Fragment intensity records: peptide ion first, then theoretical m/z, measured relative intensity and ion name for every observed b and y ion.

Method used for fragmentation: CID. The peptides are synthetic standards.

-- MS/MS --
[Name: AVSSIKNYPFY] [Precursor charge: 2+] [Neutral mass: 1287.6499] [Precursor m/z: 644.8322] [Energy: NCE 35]
#mass  Int.  label
182.081  2.1  y1
258.145  2.1  b3
329.150  5.3  y2
345.177  1.1  b4
426.202  74.5  y3
432.235  3.2  b8++
458.261  10.6  b5
472.747  3.2  y7++
480.761  33.0  b9++
516.263  2.1  y8++
554.295  29.8  b10++
559.779  55.3  y9++
586.356  5.3  b6
589.266  6.4  y4
609.314  4.3  y10++
700.399  7.4  b7
703.309  4.3  y5
831.404  44.7  y6
863.462  100.0  b8
944.488  10.6  y7
960.515  2.1  b9
1031.520  9.6  y8
1107.583  20.2  b10
1118.552  27.7  y9

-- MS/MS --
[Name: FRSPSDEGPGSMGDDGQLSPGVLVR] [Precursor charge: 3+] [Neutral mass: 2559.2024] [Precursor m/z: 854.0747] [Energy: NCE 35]
#mass  Int.  label
274.187  2.0  y2
304.177  3.0  b2
320.711  3.0  y6++
387.271  14.0  y3
391.209  3.0  b3
486.340  2.0  y4
487.222  2.0  b9++
515.733  1.0  b10++
543.361  6.0  y5
559.249  5.0  b11++
575.294  4.0  b5
624.769  7.0  b12++
628.336  1.0  y12++
640.414  100.0  y6
653.280  3.0  b13++
656.846  4.0  y13++
690.321  15.0  b6
710.794  11.0  b14++
722.367  8.0  y14++
727.446  89.0  y7
765.883  4.0  y15++
768.307  17.0  b15++
794.393  1.0  y16++
796.818  6.0  b16++
819.363  19.0  b7
840.530  57.0  y8
842.920  36.0  y17++
860.847  3.0  b17++
871.431  15.0  y18++
876.385  16.0  b8
917.389  49.0  b18++
935.952  10.0  y19++
960.905  48.0  b19++
968.589  7.0  y9
973.437  1.0  b9
993.465  2.0  y20++
1009.431  3.0  b20++
1025.610  18.0  y10
1030.459  7.0  b10
1037.942  3.0  b21++
1085.508  6.0  y22++
1087.476  16.0  b22++
1117.491  10.0  b11
1129.024  8.0  y23++
1140.637  10.0  y11
1144.018  4.0  b23++
1193.553  8.0  b24++
1207.074  2.0  y24++
1248.531  9.0  b12
1255.664  3.0  y12
1305.553  2.0  b13
1312.686  12.0  y13
1420.580  2.0  b14
1443.726  3.0  y14
1530.758  1.0  y15
1535.607  1.0  b15
1592.628  1.0  b16

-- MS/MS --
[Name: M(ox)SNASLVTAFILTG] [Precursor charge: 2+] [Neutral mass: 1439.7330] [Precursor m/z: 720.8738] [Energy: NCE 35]
#mass  Int.  label
235.075  10.3  b2
290.171  7.7  y3
349.118  2.6  b3
403.255  23.1  y4
420.155  5.1  b4
507.187  12.8  b5
550.324  71.8  y5
620.271  59.0  b6
621.361  38.5  y6
820.387  33.3  b8
821.477  43.6  y8
891.424  100.0  b9
934.561  7.7  y9
1021.593  7.7  y10
1038.492  89.8  b10
1092.630  2.6  y11
1151.577  41.0  b11
1264.661  33.3  b12

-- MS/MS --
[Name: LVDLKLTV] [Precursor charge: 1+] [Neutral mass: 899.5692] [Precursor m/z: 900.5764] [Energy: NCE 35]
#mass  Int.  label
328.187  17.0  b3
441.271  19.0  b4
460.313  8.0  y4
569.366  22.0  b5
573.397  11.0  y5
682.450  100.0  b6
688.424  6.0  y6
783.497  93.0  b7
787.492  6.0  y7

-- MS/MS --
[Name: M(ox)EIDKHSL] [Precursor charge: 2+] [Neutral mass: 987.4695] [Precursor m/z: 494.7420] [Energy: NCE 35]
#mass  Int.  label
219.134  23.1  y2
277.085  17.9  b2
356.193  20.5  y3
356.703  5.1  y6++
385.679  12.8  b6++
390.169  30.8  b3
421.224  5.1  y7++
429.195  100.0  b7++
484.288  35.9  y4
505.196  28.2  b4
599.315  28.2  y5
633.291  5.1  b5
712.399  35.9  y6
770.350  7.7  b6
841.441  5.1  y7

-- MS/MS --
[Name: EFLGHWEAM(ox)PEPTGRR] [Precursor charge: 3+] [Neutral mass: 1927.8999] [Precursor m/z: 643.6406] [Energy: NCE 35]
#mass  Int.  label
277.118  7.4  b2
293.675  29.6  y5++
406.722  22.2  y7++
480.240  3.7  y8++
515.759  25.9  y9++
559.242  3.7  b9++
580.280  37.0  y10++
584.283  11.1  b5
586.342  29.6  y5
607.769  7.4  b10++
673.320  100.0  y11++
741.849  37.0  y12++
770.362  92.6  b6
771.340  22.2  b13++
812.437  7.4  y7
826.902  51.9  y14++
877.901  3.7  b15++
899.405  7.4  b7
900.436  7.4  y15++

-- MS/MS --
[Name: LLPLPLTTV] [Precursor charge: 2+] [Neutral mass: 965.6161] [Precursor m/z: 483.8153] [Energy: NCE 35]
#mass  Int.  label
219.134  5.0  y2
227.175  17.0  b2
320.182  6.0  y3
324.228  8.0  b3
433.266  11.0  y4
437.312  62.0  b4
530.318  100.0  y5
534.365  2.0  b5
643.403  3.0  y6
647.449  9.0  b6
740.455  25.0  y7
748.497  10.0  b7
849.544  9.0  b8